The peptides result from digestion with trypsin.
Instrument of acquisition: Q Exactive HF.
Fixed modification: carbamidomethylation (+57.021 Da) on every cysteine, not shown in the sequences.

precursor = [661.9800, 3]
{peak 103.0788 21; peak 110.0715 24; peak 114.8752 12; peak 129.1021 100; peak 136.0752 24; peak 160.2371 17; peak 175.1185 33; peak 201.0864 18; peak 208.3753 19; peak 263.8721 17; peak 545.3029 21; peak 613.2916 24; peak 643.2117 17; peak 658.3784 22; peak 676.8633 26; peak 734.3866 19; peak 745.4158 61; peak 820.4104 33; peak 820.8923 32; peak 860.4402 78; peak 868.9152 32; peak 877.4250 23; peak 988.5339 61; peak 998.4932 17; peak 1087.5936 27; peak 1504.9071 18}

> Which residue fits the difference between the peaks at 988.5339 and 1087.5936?
Here the gap is 99.0597, a match for valine (V) with its residue mass of 99.0684.

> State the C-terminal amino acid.
Arginine (R).

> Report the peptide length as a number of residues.
17 residues.

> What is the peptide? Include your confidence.
1. [Acetyl]-STNGDDHQVKDSLEQLR - 90%

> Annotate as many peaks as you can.
110.0715 → immonium H
175.1185 → y_1
545.3029 → y_4
658.3784 → y_5
676.8633 → y_11^2
734.3866 → y_12^2
745.4158 → y_6
820.4104 → y_14^2
860.4402 → y_7
868.9152 → y_15-17^2
877.4250 → y_15^2
988.5339 → y_8
1087.5936 → y_9

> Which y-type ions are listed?
y1, y4, y5, y6, y7, y8, y9, y11, y12, y14 and y15.